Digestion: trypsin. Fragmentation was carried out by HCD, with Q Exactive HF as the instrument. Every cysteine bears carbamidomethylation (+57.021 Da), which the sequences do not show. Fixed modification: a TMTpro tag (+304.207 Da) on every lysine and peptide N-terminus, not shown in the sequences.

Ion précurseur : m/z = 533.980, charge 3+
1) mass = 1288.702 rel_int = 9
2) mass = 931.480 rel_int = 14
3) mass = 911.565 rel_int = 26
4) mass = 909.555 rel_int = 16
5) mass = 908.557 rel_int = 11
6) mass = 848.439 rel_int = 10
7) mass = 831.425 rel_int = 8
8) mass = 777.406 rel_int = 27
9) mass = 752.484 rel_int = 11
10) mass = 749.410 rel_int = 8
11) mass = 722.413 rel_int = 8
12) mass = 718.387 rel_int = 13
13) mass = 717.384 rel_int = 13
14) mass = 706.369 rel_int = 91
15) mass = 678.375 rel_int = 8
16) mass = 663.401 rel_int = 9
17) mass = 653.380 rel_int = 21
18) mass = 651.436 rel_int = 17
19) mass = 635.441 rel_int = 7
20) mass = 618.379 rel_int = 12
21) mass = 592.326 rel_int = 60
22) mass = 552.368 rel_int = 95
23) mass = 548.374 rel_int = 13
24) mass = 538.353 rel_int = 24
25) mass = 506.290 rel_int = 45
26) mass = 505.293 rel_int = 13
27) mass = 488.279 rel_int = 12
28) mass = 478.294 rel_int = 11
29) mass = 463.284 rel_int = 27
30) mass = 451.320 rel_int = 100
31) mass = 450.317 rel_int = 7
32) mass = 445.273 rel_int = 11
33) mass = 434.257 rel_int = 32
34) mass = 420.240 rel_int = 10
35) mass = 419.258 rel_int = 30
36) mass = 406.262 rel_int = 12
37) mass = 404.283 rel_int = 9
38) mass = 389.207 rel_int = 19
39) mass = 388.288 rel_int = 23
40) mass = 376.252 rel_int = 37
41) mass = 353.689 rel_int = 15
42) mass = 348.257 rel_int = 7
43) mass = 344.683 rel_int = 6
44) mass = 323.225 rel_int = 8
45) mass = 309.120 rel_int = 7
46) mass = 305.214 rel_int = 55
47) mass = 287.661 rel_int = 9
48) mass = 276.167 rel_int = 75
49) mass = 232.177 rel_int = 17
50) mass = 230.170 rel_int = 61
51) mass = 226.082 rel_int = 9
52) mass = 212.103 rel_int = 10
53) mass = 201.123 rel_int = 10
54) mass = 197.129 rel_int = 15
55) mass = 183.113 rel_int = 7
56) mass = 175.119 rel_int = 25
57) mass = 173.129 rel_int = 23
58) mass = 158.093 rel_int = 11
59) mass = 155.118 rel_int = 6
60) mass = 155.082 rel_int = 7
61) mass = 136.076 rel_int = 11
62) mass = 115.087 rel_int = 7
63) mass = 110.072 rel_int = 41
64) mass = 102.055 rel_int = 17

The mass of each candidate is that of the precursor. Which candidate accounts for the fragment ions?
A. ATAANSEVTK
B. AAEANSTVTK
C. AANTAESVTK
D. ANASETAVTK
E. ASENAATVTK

Selected: E, ASENAATVTK. b and y ion matches: 5 for A, 6 for B, 5 for C, 5 for D and 10 for E.

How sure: very strong
Fragment assignments:
102.06  E immonium
305.21  whole tag
348.26  a1
376.25  b1
445.27  b2-H2O
451.32  y1
463.28  b2
552.37  y2
592.33  b3
651.44  y3
678.38  a4
706.37  b4
749.41  a5
752.48  y4
777.41  b5
848.44  b6
931.48  b7-H2O